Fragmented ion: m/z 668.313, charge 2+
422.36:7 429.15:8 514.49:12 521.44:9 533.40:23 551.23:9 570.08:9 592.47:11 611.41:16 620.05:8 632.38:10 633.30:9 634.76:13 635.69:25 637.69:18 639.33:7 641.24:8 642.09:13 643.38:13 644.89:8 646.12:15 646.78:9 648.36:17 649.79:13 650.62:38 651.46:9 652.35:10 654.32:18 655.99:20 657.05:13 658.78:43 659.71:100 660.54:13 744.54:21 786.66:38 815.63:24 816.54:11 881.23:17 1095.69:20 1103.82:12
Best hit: YEEVATENPQR (0.99)
Chemical formula: C56H86N16O22 | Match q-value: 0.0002 | Order not fixed by the main ion series: Y1-E3, N8-R11
Fragment matches: 514.49 -> y4, 643.38 -> y5 +E, 744.54 -> y6 +T, 815.63 -> y7 +A, 422.36 -> b3 +YEE, 521.44 -> b4 +V, 592.47 -> b5 +A, 659.71 -> p-H2O^2, 816.54 -> y7+i

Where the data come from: Taxonomy: Selaginella moellendorffii. Sample details: run type: fraction series; material: green tissue; extract: native protein extract, size exclusion chromatography; fraction: SEC fraction 20. Proteins were subjected to digestion with trypsin. Acquisition instrument: Orbitrap Fusion Lumos. MS2 resolution: low (0.5 m/z tolerance).